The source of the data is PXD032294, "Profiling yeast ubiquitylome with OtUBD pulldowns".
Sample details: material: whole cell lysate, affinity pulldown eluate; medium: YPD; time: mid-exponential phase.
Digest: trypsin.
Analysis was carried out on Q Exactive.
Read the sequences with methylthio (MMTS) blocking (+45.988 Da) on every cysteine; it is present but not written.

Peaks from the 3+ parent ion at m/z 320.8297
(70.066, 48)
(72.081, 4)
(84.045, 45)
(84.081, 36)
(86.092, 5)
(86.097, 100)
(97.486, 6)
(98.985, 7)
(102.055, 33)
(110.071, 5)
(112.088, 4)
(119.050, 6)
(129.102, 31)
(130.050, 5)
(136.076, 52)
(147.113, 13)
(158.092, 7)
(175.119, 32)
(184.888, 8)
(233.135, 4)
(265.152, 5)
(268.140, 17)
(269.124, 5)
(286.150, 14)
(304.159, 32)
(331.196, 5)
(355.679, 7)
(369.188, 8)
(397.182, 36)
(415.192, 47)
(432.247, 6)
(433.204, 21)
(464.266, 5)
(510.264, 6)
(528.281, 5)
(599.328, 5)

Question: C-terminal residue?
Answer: That is arginine (R).

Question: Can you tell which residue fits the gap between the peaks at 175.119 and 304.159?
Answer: The gap comes to 129.040. The residue that fits is glutamate (E), residue mass 129.043.

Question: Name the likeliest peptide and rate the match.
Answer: ERELEER
P(correct): 99%

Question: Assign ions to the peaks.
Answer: 84.045 Imm-E-H2O, 86.097 Imm-L/I, 102.055 a1, 112.088 Imm-R-NH3, 158.092 y1-NH3, 175.119 y1, 268.140 b2-H2O, 269.124 b2-NH3, 286.150 b2, 304.159 y2, 397.182 b3-H2O, 415.192 b3, 433.204 y3, 510.264 b4-H2O, 528.281 b4

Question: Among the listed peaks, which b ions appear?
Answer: b2, b3 and b4.

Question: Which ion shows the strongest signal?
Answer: The signal at m/z 86.097 is annotated Imm-L/I: the immonium ion of leucine or isoleucine.

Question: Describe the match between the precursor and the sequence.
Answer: A theoretical m/z of 320.8297 puts the error at 0.0 ppm.

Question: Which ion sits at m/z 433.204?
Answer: m/z 433.204 represents y3, namely the last 3 residues (EER), charge 1+.